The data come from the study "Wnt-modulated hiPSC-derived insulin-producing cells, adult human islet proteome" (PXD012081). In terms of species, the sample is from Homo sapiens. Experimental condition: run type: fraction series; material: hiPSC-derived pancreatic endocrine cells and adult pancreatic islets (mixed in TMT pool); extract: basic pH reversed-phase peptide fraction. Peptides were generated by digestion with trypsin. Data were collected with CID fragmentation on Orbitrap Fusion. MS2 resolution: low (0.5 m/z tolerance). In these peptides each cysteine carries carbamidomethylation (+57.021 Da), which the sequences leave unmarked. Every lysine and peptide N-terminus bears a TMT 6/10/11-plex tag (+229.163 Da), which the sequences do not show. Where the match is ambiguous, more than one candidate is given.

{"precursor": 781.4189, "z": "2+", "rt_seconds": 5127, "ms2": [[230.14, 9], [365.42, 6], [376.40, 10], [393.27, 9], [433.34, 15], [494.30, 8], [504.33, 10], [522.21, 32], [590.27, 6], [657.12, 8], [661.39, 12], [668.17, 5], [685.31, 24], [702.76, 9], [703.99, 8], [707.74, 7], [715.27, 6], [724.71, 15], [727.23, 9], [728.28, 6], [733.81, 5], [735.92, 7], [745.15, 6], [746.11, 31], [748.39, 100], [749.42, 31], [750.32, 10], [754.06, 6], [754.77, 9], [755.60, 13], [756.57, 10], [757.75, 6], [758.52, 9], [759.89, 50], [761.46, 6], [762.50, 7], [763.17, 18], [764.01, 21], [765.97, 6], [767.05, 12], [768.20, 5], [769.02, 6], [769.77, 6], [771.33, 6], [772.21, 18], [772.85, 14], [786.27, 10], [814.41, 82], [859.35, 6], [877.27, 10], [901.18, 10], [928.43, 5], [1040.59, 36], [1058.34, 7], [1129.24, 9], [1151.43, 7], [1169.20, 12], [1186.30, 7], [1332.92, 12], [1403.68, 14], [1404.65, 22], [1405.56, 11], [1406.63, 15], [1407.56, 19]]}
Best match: YEYQ(+0.98)PFAGK (99%)
PTMs: deamidation on Q4
Chemical formula: C69[13C]8H110N12[15N]2O20
Theoretical neutral mass: 1560.8230 Da
Explained intensity: 43%
Bonds covered: 7 of 8
Neutral mass: 1560.823 Da
Assigned peaks:
376.40 y1
393.27 b1
433.34 y2
494.30 a2
504.33 y3
522.21 b2
685.31 b3
748.39 y5
749.42 y5 iso1
772.21 precursor-H2O++
814.41 b4
877.27 y6
1040.59 y7
1058.34 b6
1151.43 y8-H2O